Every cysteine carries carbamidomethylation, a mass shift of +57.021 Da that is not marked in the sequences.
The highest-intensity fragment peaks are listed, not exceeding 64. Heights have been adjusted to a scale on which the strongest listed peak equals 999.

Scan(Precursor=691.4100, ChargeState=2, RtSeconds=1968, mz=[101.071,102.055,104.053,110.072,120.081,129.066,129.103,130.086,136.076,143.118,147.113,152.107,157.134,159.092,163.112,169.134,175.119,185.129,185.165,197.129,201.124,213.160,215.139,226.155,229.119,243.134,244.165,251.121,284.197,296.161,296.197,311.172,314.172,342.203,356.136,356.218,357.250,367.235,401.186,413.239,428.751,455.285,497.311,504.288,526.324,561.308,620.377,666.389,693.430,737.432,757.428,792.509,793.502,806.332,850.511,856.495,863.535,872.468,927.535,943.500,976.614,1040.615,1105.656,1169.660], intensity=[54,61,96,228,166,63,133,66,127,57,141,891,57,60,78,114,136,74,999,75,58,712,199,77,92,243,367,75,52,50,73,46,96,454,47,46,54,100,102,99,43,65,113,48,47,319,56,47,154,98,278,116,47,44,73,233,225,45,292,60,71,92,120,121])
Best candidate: VIEIAVK(cr)GM(ox)LPK
How sure: 0.99
Elemental formula: C64H112N14O17S | Calculated mass: 1380.8051 Da | Share of listed intensity explained: 69% | Protein: Large ribosomal subunit protein uL13 (rplM, P0AA12) | Organism: Escherichia coli | Neutral mass: 1380.805 Da | Order taken from the database: V1-I2
Fragment matches: 147.113 (y1), 244.165 (y2), 357.250 (y3), 504.288 (y4), 561.308 (y5), 757.428 (y6), 856.495 (y7), 428.751 (y7^2), 927.535 (y8), 1040.615 (y9), 1169.660 (y10), 213.160 (b2), 342.203 (b3), 455.285 (b4), 526.324 (b5), 129.103 (y1-H2O), 130.086 (y1-NH3), 226.155 (y2-H2O), 497.311 (y5-CH4SO), 693.430 (y6-CH4SO), 863.535 (y8-CH4SO), 976.614 (y9-CH4SO), 1105.656 (y10-CH4SO), 185.165 (a2), 157.134 (int(IA-CO)), 185.129 (int(IA)), 215.139 (int(IE-CO)), 243.134 (int(IE)), 284.197 (int(IAV)), 296.161 (int(EIA-H2O)), 296.197 (int(VK(cr))), 314.172 (int(EIA)), 356.218 (int(IEI)), 367.235 (int(AVK(cr))), 401.186 (int(K(cr)GM(ox))), 413.239 (int(EIAV)), 102.055 (immonium E), 104.053 (immonium M)

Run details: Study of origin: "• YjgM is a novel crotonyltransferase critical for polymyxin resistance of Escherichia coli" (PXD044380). The biological material was derived from Escherichia coli. Sample conditions: material: whole-cell protein; genotype: wild type; extract: crotonyl-lysine peptide enrichment. The peptides result from digestion with trypsin. The instrument was Q Exactive, and the fragmentation method was HCD.